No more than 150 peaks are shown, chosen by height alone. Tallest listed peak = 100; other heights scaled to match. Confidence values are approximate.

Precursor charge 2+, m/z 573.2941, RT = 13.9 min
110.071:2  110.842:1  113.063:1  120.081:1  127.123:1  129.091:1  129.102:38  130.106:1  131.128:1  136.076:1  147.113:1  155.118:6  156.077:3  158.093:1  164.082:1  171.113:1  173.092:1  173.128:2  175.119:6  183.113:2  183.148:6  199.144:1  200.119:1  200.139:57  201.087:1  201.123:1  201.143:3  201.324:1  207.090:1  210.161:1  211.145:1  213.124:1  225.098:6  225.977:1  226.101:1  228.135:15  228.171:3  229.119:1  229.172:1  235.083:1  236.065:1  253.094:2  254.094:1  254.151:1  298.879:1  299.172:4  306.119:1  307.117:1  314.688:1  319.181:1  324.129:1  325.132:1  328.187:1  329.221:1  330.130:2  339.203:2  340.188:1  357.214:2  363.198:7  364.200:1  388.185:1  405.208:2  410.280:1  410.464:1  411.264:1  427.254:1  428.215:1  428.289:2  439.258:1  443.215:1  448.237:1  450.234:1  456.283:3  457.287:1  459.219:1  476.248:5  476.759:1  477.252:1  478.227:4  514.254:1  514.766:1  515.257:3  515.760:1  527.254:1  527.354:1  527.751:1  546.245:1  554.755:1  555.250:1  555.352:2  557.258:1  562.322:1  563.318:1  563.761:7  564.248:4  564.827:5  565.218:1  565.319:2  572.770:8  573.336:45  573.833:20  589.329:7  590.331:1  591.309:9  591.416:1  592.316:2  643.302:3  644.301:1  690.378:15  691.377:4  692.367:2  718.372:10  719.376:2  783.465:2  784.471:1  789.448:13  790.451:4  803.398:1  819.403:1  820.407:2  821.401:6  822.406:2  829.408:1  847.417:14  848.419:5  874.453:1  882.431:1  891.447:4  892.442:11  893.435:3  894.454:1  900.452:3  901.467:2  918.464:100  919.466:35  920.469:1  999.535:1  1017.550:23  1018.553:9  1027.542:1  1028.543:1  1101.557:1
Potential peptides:
1. (cam)-AVAEELATER: medium, 70%
Observed mass: 1144.574 Da
Marked peaks: 175.119 = y1 | 405.208 = y3 | 476.248 = y4 | 589.329 = y5 | 718.372 = y6 | 847.417 = y7 | 228.135 = b2 | 299.172 = b3 | 428.215 = b4 | 557.258 = b5 | 158.093 = y1-NH3 | 388.185 = y3-NH3 | 459.219 = y4-NH3 | 829.408 = y7-H2O | 900.452 = y8-H2O | 200.139 = a2 | 171.113 = internal VA | 173.092 = internal AT | 201.087 = internal AE | 330.130 = internal AEE | 443.215 = internal AEEL | 201.143 = a2 isotope | 477.252 = y4 isotope | 590.331 = y5 isotope | 719.376 = y6 isotope | 848.419 = y7 isotope

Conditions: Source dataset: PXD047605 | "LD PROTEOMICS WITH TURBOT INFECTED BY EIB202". Source organism: Scophthalmus maximus. The sample: material: liver lipid droplets; time: 48 hours post-injection; treatment: PBS injection (control). Digestion: trypsin. These are HCD spectra acquired on Q Exactive HF.